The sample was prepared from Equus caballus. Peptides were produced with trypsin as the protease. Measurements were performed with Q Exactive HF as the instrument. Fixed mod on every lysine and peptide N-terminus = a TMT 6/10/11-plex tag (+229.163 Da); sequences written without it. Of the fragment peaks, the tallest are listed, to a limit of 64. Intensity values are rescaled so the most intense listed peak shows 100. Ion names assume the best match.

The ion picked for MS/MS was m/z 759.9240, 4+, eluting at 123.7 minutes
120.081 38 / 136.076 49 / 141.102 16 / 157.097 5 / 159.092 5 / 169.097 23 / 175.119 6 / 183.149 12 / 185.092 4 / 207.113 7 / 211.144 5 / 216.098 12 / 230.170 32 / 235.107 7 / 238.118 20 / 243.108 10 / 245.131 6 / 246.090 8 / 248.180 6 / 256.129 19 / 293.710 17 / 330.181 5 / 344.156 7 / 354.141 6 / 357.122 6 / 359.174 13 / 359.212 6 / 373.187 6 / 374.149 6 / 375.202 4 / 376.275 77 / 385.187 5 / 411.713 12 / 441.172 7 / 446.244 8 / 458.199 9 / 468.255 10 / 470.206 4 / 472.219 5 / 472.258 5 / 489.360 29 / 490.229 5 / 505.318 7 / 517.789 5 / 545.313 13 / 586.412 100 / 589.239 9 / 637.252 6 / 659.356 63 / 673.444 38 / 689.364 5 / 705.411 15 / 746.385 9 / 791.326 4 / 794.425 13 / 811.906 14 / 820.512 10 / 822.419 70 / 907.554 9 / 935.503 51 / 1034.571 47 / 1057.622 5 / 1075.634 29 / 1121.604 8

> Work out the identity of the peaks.
376.28 y1, 489.36 y2, 586.41 y3, 293.71 y3++, 673.44 y4, 820.51 y5, 1075.63 y8, 359.21 b1, 446.24 b2, 545.31 b3, 659.36 b4, 822.42 b5, 935.50 b6, 1034.57 b7, 1121.60 b8, 1057.62 y8-H2O, 794.43 a5, 141.10 internal-PA-CO, 157.10 internal-SP-CO, 169.10 internal-PA, 183.15 internal-IP-CO, 185.09 internal-SP, 207.11 internal-SF-CO, 211.14 internal-IP, 216.10 internal-SQ, 235.11 internal-SF, 238.12 internal-PAS-H2O, 243.11 internal-QN, 245.13 internal-ML, 246.09 internal-NM, 256.13 internal-PAS, 344.16 internal-SQQ, 359.17 internal-NML, 374.15 internal-QNM, 458.20 internal-SQQN, 472.26 internal-NMLL, 490.23 internal-PASFS, 120.08 imm F, 136.08 imm Y, 230.17 tag ion

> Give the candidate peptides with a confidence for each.
ESVNYLVSQQNMLLIPASFSPLK - 99%